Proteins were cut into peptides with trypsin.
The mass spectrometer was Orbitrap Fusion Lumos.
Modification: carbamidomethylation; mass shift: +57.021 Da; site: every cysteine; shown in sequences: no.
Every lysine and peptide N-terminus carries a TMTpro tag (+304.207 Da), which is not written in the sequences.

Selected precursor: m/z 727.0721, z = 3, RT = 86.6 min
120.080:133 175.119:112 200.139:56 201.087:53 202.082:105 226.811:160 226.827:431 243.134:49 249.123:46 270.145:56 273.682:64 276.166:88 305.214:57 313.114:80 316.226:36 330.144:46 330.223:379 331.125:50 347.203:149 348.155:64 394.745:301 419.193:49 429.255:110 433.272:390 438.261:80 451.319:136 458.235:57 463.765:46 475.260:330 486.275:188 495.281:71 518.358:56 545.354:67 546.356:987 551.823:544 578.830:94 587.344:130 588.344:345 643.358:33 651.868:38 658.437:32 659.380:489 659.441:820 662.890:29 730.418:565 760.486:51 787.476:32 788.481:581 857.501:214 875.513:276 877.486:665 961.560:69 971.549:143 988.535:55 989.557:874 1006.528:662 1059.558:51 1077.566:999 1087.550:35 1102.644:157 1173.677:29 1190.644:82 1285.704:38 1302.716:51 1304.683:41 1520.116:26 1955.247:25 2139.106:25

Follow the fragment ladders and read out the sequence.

Given a precursor m/z of 727.0721 and a charge of 3+, the neutral mass equals 2178.194 Da.

Starting from water plus a proton (19.018), the y series reads from the C-terminus:
y1 175.119: +156.101 = R
y2 276.166: +101.047 = T
y3 347.203: +71.037 = A
y4 475.260: +128.057 = Q
y5 588.344: +113.084 = L/I
y6 659.380: +71.036 = A
y7 730.418: +71.038 = A
y8 877.486: +147.068 = F
y9 1006.528: +129.042 = E
y10 1077.566: +71.038 = A
y11 1190.644: +113.078 = L/I
y12 1304.683: +114.039 = N
Last y ion to whole peptide (MH+): 874.52 = residues not identified by this step

Starting from a proton (1.007), the b series reads from the N-terminus:
b1 433.272: +432.265 = Q with the terminal +304.21
b2 546.356: +113.084 = L/I
b3 659.441: +113.085 = L/I
b4 788.481: +129.040 = E
b5 875.513: +87.032 = S
b6 989.557: +114.044 = N
b7 1102.644: +113.087 = L/I
b8 1173.677: +71.033 = A
b9 1302.716: +129.039 = E

The peptide QLLESNIAEFAALQATR is the match, with a theoretical mass of 2178.197 Da. The mass differences alone cannot distinguish L from I.

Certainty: firm
What each peak is: 175.12: y1 | 276.17: y2 | 347.20: y3 | 475.26: y4 | 588.34: y5 | 659.38: y6 | 730.42: y7 | 877.49: y8 | 1006.53: y9 | 1077.57: y10 | 1190.64: y11 | 1304.68: y12 | 433.27: b1 | 546.36: b2 | 659.44: b3 | 788.48: b4 | 875.51: b5 | 989.56: b6 | 1102.64: b7 | 1173.68: b8 | 1302.72: b9 | 458.24: y4-NH3 | 1059.56: y10-H2O | 857.50: b5-H2O | 971.55: b6-H2O | 1285.70: b9-NH3 | 518.36: a2 | 760.49: a4 | 961.56: a6 | 201.09: int AE | 202.08: int SN | 243.13: int LE | 313.11: int ESN-H2O | 330.14: int AEF-H2O | 331.13: int ESN | 348.16: int AEF | 419.19: int AEFA | 120.08: imm(F) | 305.21: tag ion